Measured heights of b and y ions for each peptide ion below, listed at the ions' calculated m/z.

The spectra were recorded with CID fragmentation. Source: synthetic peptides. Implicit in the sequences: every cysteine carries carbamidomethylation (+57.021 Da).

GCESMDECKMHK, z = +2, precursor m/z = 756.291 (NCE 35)
218.059 12 b2+
284.172 14 y2+
415.212 26 y3+
416.694 4 y6++
434.134 9 b4+
474.207 7 y7++
543.307 5 y4+
565.174 11 b5+
583.244 25 y9++
647.765 33 y10++
683.238 100 b11++
703.338 54 y5+
727.780 30 y11++
809.244 38 b7+
832.380 48 y6+
947.407 40 y7+
1078.448 36 y8+
1097.370 3 b9+
1165.480 37 y9+
1294.522 12 y10+
1365.469 13 b11+

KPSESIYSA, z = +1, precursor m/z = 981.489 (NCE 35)
313.187 2 b3+
340.150 5 y3+
442.230 6 b4+
453.234 2 y4+
529.262 7 b5+
540.266 2 y5+
642.346 66 b6+
669.309 2 y6+
756.341 9 y7+
805.409 100 b7+
853.394 28 y8+
892.441 79 b8+

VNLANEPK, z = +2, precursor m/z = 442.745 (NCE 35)
147.113 1 y1+
214.119 48 b2+
244.129 17 y4++
244.166 17 y2+
327.203 27 b3+
336.190 4 y6++
373.208 4 y3+
393.211 6 y7++
398.240 7 b4+
487.251 30 y4+
512.283 2 b5+
558.288 65 y5+
641.325 6 b6+
671.372 100 y6+
738.378 1 b7+
785.415 14 y7+

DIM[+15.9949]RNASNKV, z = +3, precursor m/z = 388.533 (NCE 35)
118.086 1 y1+
180.616 1 y3++
224.132 1 y4++
229.118 11 b2+
246.181 1 y2+
259.650 2 y5++
266.631 2 b4++
316.672 1 y6++
323.652 5 b5++
359.171 22 b6++
360.224 6 y3+
394.722 3 y7++
402.687 2 b7++
447.256 22 y4+
459.709 18 b8++
468.240 100 y8++
518.293 4 y5+
523.756 3 b9++
524.782 1 y9++
532.255 2 b4+
632.336 1 y6+
646.298 2 b5+
717.335 1 b6+
804.367 1 b7+
918.410 1 b8+

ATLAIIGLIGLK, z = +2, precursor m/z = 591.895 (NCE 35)
173.092 1 b2+
260.197 6 y2+
286.176 5 b3+
317.218 29 y3+
357.213 23 b4+
357.250 23 y7++
413.792 1 y8++
430.302 20 y4+
449.310 1 y9++
470.297 43 b5+
505.852 22 y10++
543.386 21 y5+
556.376 3 y11++
583.381 41 b6+
600.408 100 y6+
640.403 12 b7+
713.492 83 y7+
753.487 16 b8+
826.576 41 y8+
866.571 25 b9+
897.613 25 y9+
923.592 12 b10+
1010.697 11 y10+
1036.677 13 b11+

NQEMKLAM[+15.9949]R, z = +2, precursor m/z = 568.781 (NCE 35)
175.119 11 y1+
243.109 100 b2+
316.147 4 b5++
317.689 3 y5++
322.154 18 y2+
372.151 53 b3+
383.209 6 y6++
393.191 58 y3+
408.208 5 b7++
447.730 21 y7++
481.725 20 b8++
503.192 62 b4+
506.276 78 y4+
511.760 35 y8++
634.370 36 y5+
744.371 28 b6+
765.411 69 y6+
815.408 9 b7+
894.454 77 y7+
962.443 16 b8+
1022.512 1 y8+

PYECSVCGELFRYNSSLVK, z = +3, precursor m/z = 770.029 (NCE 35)
246.181 3 y2+
261.123 20 b2+
324.190 1 y6++
359.265 2 y3+
390.166 22 b3+
446.297 2 y4+
483.772 2 y8++
533.329 2 y5+
550.197 15 b4+
557.306 6 y9++
613.848 22 y10++
637.229 5 b5+
647.372 5 y6+
678.370 5 y11++
706.880 36 y12++
736.297 8 b6+
749.826 8 b12++
810.436 7 y7+
831.358 4 b13++
836.430 39 y14++
879.946 100 y15++
888.379 4 b14++
896.328 4 b7+
953.349 1 b8+
966.537 15 y8+
1031.953 15 b17++
1081.488 8 b18++
1082.392 9 b9+
1113.605 1 y9+
1195.476 2 b10+
1226.689 2 y10+
1342.544 1 b11+
1355.732 1 y11+
1412.753 1 y12+
1498.645 1 b12+
1572.784 1 y13+
1661.709 1 b13+
1862.784 1 b15+
1949.816 1 b16+

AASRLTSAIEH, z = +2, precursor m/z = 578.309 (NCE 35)
230.114 1 b3+
250.153 2 b5++
285.119 14 y2+
344.193 1 b7++
379.711 2 b8++
386.215 3 b4+
398.203 7 y3+
436.253 1 b9++
469.241 3 y4+
499.299 5 b5+
500.775 3 b10++
507.272 4 y9++
542.791 2 y10++
556.273 14 y5+
600.346 6 b6+
657.320 3 y6+
687.378 4 b7+
758.416 18 b8+
770.404 3 y7+
871.500 54 b9+
926.505 1 y8+
1000.542 100 b10+
1013.537 1 y9+
1084.575 1 y10+

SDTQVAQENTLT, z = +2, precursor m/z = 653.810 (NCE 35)
203.066 2 b2+
233.150 2 y2+
304.114 3 b3+
334.197 2 y3+
432.173 10 b4+
448.240 12 y4+
531.241 87 b5+
577.283 47 y5+
602.278 59 b6+
705.341 62 y6+
730.337 49 b7+
776.378 100 y7+
859.379 20 b8+
875.447 19 y8+
973.422 5 b9+
1003.505 2 y9+
1074.470 17 b10+
1104.553 1 y10+
1187.554 6 b11+

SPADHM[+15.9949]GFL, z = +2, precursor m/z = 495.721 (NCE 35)
185.092 8 b2+
256.129 6 b3+
279.170 8 y2+
310.647 1 y5++
328.129 1 b6++
336.192 1 y3+
356.640 4 b7++
368.160 1 y6++
371.156 6 b4+
403.679 9 y7++
430.174 100 b8++
452.205 53 y8++
483.227 6 y4+
508.215 7 b5+
620.286 6 y5+
655.250 6 b6+
712.272 12 b7+
735.313 12 y6+
806.350 26 y7+
859.340 36 b8+
903.403 1 y8+

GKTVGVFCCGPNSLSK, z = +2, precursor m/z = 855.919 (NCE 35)
287.171 2 b3+
347.229 3 y3+
386.240 7 b4+
425.218 3 b8++
431.708 1 y8++
434.261 6 y4+
443.261 3 b5+
505.233 1 b9++
511.723 1 y9++
542.330 19 b6+
548.304 2 y5+
582.270 2 b11++
585.258 4 y10++
639.292 2 b12++
645.357 13 y6+
663.302 4 y12++
682.808 2 b13++
689.398 15 b7+
702.378 23 y7+
712.837 5 y13++
739.350 2 b14++
763.361 13 y14++
782.866 8 b15++
827.408 17 y15++
849.429 1 b8+
862.409 10 y8+
1009.459 9 b9+
1022.439 49 y9+
1066.481 6 b10+
1163.534 2 b11+
1169.508 100 y10+
1268.576 18 y11+
1277.577 7 b12+
1325.598 68 y12+
1364.609 4 b13+
1424.666 22 y13+
1477.693 13 b14+
1525.714 12 y14+
1564.725 5 b15+

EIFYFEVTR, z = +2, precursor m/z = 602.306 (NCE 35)
175.119 3 y1+
243.134 8 b2+
276.167 20 y2+
326.177 1 y5++
375.235 24 y3+
390.202 7 b3+
407.708 3 y6++
481.243 33 y7++
504.278 48 y4+
537.785 2 y8++
553.266 7 b4+
651.346 100 y5+
700.334 3 b5+
814.409 35 y6+
829.377 2 b6+
928.445 3 b7+
961.478 37 y7+
1029.493 3 b8+
1074.562 1 y8+

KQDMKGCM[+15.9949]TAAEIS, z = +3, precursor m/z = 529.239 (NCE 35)
186.598 1 b3++
219.134 9 y2+
257.161 1 b2+
316.165 1 b5++
344.676 1 b6++
348.177 1 y3+
372.188 1 b3+
424.691 1 b7++
498.209 2 b8++
503.228 4 b4+
548.733 2 b9++
591.298 1 y6+
607.764 1 y11++
665.278 1 y12++
684.291 100 b12++
688.345 1 b6+
729.307 3 y13++
740.833 90 b13++
848.375 1 b7+
898.365 1 y8+
955.386 1 y9+
995.411 1 b8+
1083.481 1 y10+
1096.458 1 b9+
1167.495 1 b10+
1238.533 1 b11+